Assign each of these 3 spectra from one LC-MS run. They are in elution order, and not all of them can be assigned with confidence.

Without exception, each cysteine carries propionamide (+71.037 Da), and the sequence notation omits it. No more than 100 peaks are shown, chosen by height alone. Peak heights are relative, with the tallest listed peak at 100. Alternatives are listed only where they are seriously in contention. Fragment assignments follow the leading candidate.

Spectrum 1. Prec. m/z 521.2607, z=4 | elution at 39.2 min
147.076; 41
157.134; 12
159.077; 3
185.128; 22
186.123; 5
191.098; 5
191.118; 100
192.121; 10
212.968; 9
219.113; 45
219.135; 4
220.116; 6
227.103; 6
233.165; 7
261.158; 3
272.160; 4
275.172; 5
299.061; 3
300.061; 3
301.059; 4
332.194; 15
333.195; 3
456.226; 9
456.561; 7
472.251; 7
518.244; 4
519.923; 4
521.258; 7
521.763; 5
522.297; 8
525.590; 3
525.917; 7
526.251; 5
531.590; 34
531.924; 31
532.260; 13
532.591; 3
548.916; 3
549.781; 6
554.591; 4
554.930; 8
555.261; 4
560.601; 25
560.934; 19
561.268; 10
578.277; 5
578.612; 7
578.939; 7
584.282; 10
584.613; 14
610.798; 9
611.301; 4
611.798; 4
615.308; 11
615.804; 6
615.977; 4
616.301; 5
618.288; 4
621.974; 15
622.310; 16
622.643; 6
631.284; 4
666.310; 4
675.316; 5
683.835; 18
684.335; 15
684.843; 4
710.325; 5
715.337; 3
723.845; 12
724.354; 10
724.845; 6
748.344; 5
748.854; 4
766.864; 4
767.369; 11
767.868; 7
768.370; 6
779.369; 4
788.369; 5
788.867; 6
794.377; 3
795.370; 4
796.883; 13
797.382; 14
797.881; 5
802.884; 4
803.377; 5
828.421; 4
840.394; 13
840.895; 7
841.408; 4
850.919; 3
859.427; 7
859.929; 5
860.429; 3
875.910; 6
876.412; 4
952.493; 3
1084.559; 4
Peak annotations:
a2	191.118
b2	219.113
y1	147.076
y14+++	531.590
y14+++ isotope	531.924
y15+++	560.601
int LA	185.128
y15+++ isotope	560.934
y12++	683.835
y17+++ isotope	622.310
y17+++	621.974
b3	332.194
y12++ isotope	684.335
b16+++ isotope	584.613
y14++ isotope	797.382
y15++	840.394
y14++	796.883
y14+++ 2nd isotope	532.260
int LA-CO	157.134
y11++	615.308
b16+++	584.282
a2 isotope	192.121
y15+++ 2nd isotope	561.268
y12+++	456.226
int FL-CO	233.165
y12+++ isotope	456.561
y15++ isotope	840.895
p++++	521.258
b5-H2O	472.251
b16++	875.910
y10++	549.781
y17+++ 2nd isotope	622.643
b2 isotope	220.116
y14-NH3++ isotope	788.867
int PE	227.103
y14-NH3++	788.369
y14++ 2nd isotope	797.881
y12-NH3++	675.316
int GK	186.123
y2	275.172
y8	828.421
y6	618.288
int LAS	272.160
b16++ isotope	876.412
b3 isotope	333.195
y14+++ 3rd isotope	532.591
int FL	261.158
int AS	159.077
Potential peptides:
1) AFLASPEHMNRPINGN[Deamidated]GKQ (prob. 0.65)
2) AFLASPEHMNRPIN[Deamidated]GNGKQ (prob. 0.30)
The peaks do not settle the modification site.
Precursor neutral mass: 2081.014 Da

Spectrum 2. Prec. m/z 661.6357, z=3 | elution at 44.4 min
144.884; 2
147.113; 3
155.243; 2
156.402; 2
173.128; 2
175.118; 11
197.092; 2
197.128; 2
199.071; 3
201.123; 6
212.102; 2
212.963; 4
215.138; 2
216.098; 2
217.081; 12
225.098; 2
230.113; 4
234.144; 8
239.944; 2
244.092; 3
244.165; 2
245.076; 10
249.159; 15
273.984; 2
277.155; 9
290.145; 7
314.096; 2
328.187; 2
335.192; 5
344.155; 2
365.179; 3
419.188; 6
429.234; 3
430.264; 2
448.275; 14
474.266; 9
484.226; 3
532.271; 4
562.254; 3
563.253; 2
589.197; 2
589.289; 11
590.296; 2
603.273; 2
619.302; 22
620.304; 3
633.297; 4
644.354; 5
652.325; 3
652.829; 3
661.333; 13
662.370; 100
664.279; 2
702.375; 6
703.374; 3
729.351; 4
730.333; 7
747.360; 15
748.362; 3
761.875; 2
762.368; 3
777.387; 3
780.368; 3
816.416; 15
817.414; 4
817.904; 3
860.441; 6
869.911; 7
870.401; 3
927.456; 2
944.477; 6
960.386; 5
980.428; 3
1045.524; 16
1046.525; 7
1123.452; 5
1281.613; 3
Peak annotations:
y5	619.302
y6	747.360
a2	217.081
y1	175.118
b2	245.076
y2	290.145
y15++	869.911
y6-NH3	730.333
y3	419.188
y7	860.441
b9	960.386
b10	1123.452
y4	532.271
y6-H2O	729.351
y13++	762.368
y6-H2O++	365.179
y5 isotope	620.304
y6 isotope	748.362
b3-H2O	314.096
Potential peptides:
1) DESQGGKEQ[Deamidated]YLQSIEDR (prob. 0.85)
2) DESQ[Deamidated]GGKEQYLQSIEDR (prob. 0.10)
The peaks do not settle the modification site.
PTMs: deamidation on Q9
Explained intensity: 28%
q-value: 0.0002
Precursor neutral mass: 1981.885 Da

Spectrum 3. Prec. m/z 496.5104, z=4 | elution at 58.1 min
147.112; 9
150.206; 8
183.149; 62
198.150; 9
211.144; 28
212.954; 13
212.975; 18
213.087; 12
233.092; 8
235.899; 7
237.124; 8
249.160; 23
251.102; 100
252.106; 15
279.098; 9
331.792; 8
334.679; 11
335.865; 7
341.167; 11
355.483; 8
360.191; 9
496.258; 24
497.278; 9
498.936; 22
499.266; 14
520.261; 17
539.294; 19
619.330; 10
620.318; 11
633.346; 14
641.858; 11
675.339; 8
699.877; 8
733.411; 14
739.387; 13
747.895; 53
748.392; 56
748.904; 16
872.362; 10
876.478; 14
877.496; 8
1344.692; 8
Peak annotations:
a2	251.102
int PL-CO	183.149
y7	748.392
y14++	747.895
int PL	211.144
y14+++	498.936
a2 isotope	252.106
y6	633.346
y8	876.478
y14+++ isotope	499.266
y14-NH3++	739.387
int PD	213.087
y12++	641.858
y1	147.112
b2	279.098
Potential peptides:
1) DYPLPDVAHVKN[Deamidated]LSASQK (prob. 0.75)
2) DYPLPDVAHVKNLSASQ[Deamidated]K (prob. 0.10)
The peaks do not settle the modification site.
Precursor neutral mass: 1982.012 Da

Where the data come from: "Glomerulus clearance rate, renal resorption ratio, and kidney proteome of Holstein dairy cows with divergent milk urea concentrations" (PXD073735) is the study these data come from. The sample material stems from Bos taurus. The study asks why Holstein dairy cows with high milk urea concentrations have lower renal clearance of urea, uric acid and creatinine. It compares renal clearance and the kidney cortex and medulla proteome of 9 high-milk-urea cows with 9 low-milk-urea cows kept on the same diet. Sample details: strain: German Holstein; material: kidney cortex and medulla; medium: total mixed ration, 15% crude protein. The peptides come from proteins digested with trypsin. The instrument used was Q Exactive HF.